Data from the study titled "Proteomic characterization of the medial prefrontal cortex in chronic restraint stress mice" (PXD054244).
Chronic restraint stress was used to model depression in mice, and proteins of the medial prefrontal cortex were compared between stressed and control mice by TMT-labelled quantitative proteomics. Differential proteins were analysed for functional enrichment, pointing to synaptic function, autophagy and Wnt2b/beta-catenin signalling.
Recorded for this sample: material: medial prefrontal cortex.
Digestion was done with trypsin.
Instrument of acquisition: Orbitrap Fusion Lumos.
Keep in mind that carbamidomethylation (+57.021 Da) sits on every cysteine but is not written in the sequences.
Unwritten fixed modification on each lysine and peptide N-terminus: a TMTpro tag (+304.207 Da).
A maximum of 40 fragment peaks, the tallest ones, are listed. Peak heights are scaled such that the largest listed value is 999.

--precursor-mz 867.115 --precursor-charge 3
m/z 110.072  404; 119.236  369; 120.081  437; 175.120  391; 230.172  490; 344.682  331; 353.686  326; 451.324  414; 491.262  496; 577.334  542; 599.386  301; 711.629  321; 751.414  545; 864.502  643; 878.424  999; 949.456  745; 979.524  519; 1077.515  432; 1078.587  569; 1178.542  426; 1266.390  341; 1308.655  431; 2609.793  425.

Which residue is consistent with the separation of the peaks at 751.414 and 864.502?
The peaks are 113.088 apart, matching leucine or isoleucine (L/I) with residue mass 113.084.

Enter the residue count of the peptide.
The peptide is 21 residues long.

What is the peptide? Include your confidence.
- ANSEGDAQTLTEVDLFISTQR (0.99)

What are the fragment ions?
175.120 y1 | 491.262 y4 | 751.414 y6 | 864.502 y7 | 979.524 y8 | 1078.587 y9 | 1308.655 y11 | 577.334 b3 | 878.424 b6 | 949.456 b7 | 1077.515 b8 | 1178.542 b9 | 120.081 imm F

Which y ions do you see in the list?
y1, y4, y6, y7, y8, y9 and y11.

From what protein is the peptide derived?
Amyloid-beta A4 precursor protein-binding family A member 2 (Apba2, P98084), residues 418 to 438.

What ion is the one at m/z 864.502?
The identity of the m/z 864.502 peak is y7: the last 7 residues (LFISTQR), charge 1+.

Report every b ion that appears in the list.
b3, b6, b7, b8 and b9.